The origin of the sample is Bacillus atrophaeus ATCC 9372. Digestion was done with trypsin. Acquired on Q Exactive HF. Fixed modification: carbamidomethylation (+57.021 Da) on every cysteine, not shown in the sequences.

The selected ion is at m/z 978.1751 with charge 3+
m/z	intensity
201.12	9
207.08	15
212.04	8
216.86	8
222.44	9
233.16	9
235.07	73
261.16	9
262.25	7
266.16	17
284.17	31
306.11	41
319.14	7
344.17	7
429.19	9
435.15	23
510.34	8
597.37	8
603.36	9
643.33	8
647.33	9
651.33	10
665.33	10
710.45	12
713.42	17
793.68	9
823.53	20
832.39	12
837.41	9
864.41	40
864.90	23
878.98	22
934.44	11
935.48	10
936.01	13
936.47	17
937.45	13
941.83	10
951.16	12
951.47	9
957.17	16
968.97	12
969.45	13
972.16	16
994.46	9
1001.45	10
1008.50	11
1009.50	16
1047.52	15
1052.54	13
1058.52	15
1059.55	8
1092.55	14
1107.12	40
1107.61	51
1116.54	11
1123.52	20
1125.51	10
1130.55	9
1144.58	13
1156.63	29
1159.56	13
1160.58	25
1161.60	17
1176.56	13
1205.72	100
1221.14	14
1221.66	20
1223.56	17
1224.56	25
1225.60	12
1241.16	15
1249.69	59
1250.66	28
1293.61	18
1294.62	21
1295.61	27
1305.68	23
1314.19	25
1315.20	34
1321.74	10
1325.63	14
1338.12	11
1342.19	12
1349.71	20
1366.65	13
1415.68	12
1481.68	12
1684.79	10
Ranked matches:
* M[Oxidation]SAEGEVTEILGHKNDPGIDILSIIHK [0.90]
Molecular formula: C127H210N34O43S | Monoisotopic mass: 2931.5012 Da | Mass error: +0.8 ppm | Explained intensity: 44% | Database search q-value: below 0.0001 | Protein's organism: Bacillus atrophaeus
Peak identities:
- y2, 284.17
- y4, 510.34
- y5, 597.37
- y6, 710.45
- y7, 823.53
- y11, 1205.72
- y11^2, 603.36
- y16^2, 878.98
- y20^2, 1107.12
- y21^2, 1156.63
- y23^2, 1249.69
- y24^2, 1314.19
- y25^2, 1349.71
- b2, 235.07
- b3, 306.11
- b4, 435.15
- b11, 1176.56
- b16^2, 864.41
- y2-H2O, 266.16
- y23-NH3^2, 1241.16
- y24-NH3^2, 1305.68
- b14-NH3, 1481.68
- b22-H2O^2, 1159.56
- a2, 207.08
- precursor-H2O^3, 972.16
- VT internal, 201.12